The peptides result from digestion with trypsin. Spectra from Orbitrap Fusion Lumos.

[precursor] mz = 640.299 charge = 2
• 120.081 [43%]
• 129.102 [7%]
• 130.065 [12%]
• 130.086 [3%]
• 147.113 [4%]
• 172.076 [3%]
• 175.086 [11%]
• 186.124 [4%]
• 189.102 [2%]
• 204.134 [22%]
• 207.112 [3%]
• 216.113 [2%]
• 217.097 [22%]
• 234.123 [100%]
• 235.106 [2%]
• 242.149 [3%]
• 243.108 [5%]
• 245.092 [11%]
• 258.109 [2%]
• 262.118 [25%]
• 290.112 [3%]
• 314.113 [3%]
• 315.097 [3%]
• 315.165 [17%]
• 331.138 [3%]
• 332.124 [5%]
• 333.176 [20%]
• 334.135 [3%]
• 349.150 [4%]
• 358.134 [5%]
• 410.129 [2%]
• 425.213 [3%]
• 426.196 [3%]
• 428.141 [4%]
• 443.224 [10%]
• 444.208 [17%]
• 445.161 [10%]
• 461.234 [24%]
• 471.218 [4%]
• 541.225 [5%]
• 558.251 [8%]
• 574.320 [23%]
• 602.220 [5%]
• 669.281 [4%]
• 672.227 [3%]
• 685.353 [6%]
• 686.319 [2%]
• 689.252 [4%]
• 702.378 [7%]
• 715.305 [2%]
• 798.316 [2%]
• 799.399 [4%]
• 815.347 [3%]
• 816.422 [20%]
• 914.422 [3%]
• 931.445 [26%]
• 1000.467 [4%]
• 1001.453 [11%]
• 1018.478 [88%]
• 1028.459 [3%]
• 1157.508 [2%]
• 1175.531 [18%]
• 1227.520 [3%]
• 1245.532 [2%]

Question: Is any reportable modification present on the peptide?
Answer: No, there is none to report.

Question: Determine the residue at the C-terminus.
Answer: The residue is lysine (K).

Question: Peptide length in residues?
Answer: Peptide length = 11 residues.

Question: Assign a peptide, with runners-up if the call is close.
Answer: NFSDNQLQEGK, near certain

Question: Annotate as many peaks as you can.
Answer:
147.113 → y(1)
204.134 → y(2)
333.176 → y(3)
461.234 → y(4)
574.320 → y(5)
702.378 → y(6)
816.422 → y(7)
931.445 → y(8)
1018.478 → y(9)
262.118 → b(2)
349.150 → b(3)
129.102 → y(1)-H2O
130.086 → y(1)-NH3
186.124 → y(2)-H2O
315.165 → y(3)-H2O
443.224 → y(4)-H2O
444.208 → y(4)-NH3
685.353 → y(6)-NH3
799.399 → y(7)-NH3
914.422 → y(8)-NH3
1000.467 → y(9)-H2O
1001.453 → y(9)-NH3
245.092 → b(2)-NH3
331.138 → b(3)-H2O
332.124 → b(3)-NH3
689.252 → b(6)-NH3
234.123 → a(2)
207.112 → internal FS-CO
217.097 → internal FS-H2O
235.106 → internal FS
242.149 → internal QL
243.108 → internal NQ
258.109 → internal QE
358.134 → internal DNQ
471.218 → internal DNQL
120.081 → imm. F

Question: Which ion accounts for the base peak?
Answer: That's a(2) at m/z 234.123, in other words the first 2 residues (NF), charge 1+, minus CO.

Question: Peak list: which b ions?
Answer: b2 and b3.

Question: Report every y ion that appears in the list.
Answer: y1, y2, y3, y4, y5, y6, y7, y8 and y9.

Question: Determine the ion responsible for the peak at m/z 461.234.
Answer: m/z 461.234 is y(4): the last 4 residues (QEGK), charge 1+.